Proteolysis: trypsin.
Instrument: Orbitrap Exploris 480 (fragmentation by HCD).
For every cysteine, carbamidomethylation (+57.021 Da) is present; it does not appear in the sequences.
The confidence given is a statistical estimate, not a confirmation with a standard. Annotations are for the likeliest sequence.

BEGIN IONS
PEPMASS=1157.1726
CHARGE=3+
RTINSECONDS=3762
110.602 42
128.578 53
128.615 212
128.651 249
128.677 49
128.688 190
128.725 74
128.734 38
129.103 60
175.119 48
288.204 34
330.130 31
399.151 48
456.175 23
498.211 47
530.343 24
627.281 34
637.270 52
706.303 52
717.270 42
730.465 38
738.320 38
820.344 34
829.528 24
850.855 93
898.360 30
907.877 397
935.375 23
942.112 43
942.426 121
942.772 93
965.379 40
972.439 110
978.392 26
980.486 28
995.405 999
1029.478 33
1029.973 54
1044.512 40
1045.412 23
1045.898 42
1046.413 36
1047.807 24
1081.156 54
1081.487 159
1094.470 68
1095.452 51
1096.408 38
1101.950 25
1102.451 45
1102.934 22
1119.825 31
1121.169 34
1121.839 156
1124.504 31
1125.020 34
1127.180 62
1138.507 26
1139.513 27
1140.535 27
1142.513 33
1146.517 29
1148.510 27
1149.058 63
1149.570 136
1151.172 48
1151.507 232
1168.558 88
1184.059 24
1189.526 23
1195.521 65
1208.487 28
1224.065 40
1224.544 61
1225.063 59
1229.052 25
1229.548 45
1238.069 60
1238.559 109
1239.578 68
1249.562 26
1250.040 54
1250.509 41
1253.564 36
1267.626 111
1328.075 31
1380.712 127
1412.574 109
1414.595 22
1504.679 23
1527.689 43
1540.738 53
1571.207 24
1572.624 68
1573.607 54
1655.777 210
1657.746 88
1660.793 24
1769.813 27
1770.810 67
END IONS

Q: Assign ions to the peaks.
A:
  175.119 y1 +R
  637.270 y6
  738.320 y7 +T
  898.360 y8 +C
  995.405 y9 +P
  498.211 y9++
  1094.470 y10 +V
  1195.521 y11 +T
  1412.574 y13 +GC
  1572.624 y14 +C
  850.855 y15++ +K
  907.877 y16++ +N
  965.379 y17++ +D
  1045.412 y18++ +C
  1101.950 y19++ +I
  1249.562 y22++ +PVV
  1081.156 y30+++
  330.130 b3 +[Acetyl]-ADT
  717.270 b8
  972.439 b10 +VR
  1168.558 b12 +PV
  1267.626 b13 +V
  1380.712 b14 +I
  1540.738 b15 +C
  1655.777 b16 +D
  1769.813 b17 +N
  1029.478 b19++ +KC
  1238.069 b23++
  978.392 y9-NH3
  399.151 b4-H2O
  456.175 b5-H2O
  1229.052 b23-H2O++
  1229.548 b23-NH3++
  1151.172 precursor-H2O+++
  1151.507 precursor-NH3+++
  1029.973 b19++ iso1
  1081.487 y30+++ iso1
  1102.451 y19++ iso1

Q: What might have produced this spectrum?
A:
1. [Acetyl]-ADTSGGDAVRPVVICDNKCGCTVPCTGGSTCR [0.99]